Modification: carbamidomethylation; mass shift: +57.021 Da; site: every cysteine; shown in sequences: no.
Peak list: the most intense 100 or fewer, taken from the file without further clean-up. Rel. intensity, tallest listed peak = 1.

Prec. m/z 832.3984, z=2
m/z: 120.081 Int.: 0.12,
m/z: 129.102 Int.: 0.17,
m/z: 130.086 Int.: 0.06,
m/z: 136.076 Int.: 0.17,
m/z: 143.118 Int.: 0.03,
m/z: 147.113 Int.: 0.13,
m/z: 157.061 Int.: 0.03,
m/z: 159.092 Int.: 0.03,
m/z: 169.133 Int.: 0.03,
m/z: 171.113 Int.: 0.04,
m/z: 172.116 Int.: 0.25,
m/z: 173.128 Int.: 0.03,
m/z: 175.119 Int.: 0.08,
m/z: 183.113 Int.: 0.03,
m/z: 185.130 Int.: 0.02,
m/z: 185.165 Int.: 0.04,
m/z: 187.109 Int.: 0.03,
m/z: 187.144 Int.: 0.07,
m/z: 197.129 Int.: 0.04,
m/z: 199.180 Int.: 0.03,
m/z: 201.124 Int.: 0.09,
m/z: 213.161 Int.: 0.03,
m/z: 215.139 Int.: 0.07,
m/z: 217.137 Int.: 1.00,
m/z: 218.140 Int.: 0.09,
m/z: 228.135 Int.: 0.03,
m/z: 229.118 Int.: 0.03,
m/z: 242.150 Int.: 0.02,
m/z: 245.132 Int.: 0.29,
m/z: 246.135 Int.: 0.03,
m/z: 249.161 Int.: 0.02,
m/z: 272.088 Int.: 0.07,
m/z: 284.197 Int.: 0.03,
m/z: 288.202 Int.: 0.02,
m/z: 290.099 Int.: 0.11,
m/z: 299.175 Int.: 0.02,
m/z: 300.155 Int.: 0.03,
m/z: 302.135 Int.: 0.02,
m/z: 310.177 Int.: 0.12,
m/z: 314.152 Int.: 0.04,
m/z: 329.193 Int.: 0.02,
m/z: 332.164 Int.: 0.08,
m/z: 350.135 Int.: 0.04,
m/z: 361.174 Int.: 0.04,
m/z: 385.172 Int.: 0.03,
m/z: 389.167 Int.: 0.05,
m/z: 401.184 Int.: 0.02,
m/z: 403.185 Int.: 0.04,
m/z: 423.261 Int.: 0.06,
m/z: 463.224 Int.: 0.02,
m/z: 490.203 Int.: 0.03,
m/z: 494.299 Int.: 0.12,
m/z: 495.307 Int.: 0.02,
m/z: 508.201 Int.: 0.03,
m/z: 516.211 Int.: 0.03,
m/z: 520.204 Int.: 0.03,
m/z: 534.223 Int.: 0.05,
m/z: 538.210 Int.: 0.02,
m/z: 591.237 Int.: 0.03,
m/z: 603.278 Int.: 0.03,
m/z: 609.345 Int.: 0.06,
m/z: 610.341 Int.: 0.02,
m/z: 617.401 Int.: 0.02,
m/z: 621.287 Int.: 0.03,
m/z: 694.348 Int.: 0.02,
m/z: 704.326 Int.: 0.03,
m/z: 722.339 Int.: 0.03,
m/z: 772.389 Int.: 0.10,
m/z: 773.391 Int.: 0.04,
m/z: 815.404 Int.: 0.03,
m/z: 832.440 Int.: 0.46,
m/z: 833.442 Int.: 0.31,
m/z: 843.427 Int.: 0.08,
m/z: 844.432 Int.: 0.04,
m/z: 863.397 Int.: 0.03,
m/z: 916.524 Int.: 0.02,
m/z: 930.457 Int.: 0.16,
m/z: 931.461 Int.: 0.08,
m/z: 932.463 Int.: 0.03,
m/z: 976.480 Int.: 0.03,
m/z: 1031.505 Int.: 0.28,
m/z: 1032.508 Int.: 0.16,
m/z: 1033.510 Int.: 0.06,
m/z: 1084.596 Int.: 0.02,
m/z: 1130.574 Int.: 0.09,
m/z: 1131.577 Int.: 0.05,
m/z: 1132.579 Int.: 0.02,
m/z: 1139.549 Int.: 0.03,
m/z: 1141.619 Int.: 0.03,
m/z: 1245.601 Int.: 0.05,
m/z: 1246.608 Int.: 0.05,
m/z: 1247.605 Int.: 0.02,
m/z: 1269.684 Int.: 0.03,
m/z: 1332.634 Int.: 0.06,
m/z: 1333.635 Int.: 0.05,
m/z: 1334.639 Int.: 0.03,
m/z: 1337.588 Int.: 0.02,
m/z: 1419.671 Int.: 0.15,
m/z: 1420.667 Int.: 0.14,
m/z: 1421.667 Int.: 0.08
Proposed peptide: MLSSDVTSAYDALYK (0.99)
Chemical formula: C73H114N16O26S; Monoisotopic mass: 1662.7811 Da; Share of listed intensity explained: 65%; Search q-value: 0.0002; Neutral mass: 1662.782 Da; Residues whose order the peaks leave open: M1-L2, Y10-D11
Identified fragments:
* 129.102 = y1-H2O
* 130.086 = y1-NH3
* 136.076 = imm Y
* 147.113 = y1
* 173.128 = internal LS-CO
* 183.113 = internal LS-H2O
* 185.130 = internal AL
* 201.124 = internal LS
* 217.137 = a2
* 218.140 = a2 M+1
* 245.132 = b2
* 246.135 = b2 M+1
* 272.088 = internal SSD-H2O
* 290.099 = internal SSD
* 300.155 = internal DAL
* 302.135 = internal SDV
* 310.177 = y2
* 314.152 = b3-H2O
* 332.164 = b3
* 350.135 = internal AYD
* 389.167 = internal SSDV
* 401.184 = b4-H2O
* 403.185 = internal LSSD
* 423.261 = y3
* 494.299 = y4
* 495.307 = y4 M+1
* 516.211 = b5-H2O
* 534.223 = b5
* 772.389 = y6
* 773.391 = y6 M+1
* 843.427 = y7
* 844.432 = y7 M+1
* 930.457 = y8
* 931.461 = y8 M+1
* 932.463 = y8 M+2
* 1031.505 = y9
* 1032.508 = y9 M+1
* 1033.510 = y9 M+2
* 1130.574 = y10
* 1131.577 = y10 M+1
* 1132.579 = y10 M+2
* 1245.601 = y11
* 1246.608 = y11 M+1
* 1247.605 = y11 M+2
* 1332.634 = y12
* 1333.635 = y12 M+1
* 1334.639 = y12 M+2
* 1419.671 = y13
* 1420.667 = y13 M+1
* 1421.667 = y13 M+2

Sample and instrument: Peptides were generated by digestion with trypsin. Precursors were fragmented using HCD; instrument: Q Exactive HF.